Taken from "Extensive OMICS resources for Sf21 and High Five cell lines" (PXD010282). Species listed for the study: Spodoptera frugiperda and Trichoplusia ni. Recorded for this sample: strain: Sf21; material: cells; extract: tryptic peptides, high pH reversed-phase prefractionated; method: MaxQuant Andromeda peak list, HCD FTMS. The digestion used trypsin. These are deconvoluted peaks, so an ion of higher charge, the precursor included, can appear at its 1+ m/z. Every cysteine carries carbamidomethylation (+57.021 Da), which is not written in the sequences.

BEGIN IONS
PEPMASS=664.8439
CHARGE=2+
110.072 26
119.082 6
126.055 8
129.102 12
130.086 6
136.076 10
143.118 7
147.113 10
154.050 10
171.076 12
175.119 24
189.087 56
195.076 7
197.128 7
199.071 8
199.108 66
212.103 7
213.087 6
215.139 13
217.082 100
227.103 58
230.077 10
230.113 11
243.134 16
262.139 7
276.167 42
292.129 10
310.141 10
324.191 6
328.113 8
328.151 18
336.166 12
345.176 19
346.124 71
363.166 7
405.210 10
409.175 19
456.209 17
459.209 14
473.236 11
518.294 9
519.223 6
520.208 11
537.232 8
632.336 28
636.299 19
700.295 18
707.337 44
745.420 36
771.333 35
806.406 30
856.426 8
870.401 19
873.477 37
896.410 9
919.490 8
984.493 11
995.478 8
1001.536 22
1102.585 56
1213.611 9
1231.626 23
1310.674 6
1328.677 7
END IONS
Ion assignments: [(199.108, "a2"), (227.103, "b2"), (1102.585, "y9"), (276.167, "y2"), (873.477, "y7"), (745.420, "y6"), (632.336, "y5"), (175.119, "y1"), (1231.626, "y10"), (1001.536, "y8"), (328.151, "b3"), (456.209, "b4"), (405.210, "y3"), (310.141, "b3-H2O"), (518.294, "y4"), (1213.611, "y10-H2O"), (1328.677, "precursor")]
Best match: PETQQLNLETR
Estimated confidence: very strong
Next best: none
Modified residues: none
Chemical formula: C55H93N17O21
Monoisotopic mass: 1327.6732 Da
Precursor error: +0.0 ppm
Intensity explained: 38%
Bonds covered: 10 of 10
Neutral mass: 1327.673 Da
Order not shown by the fragments: none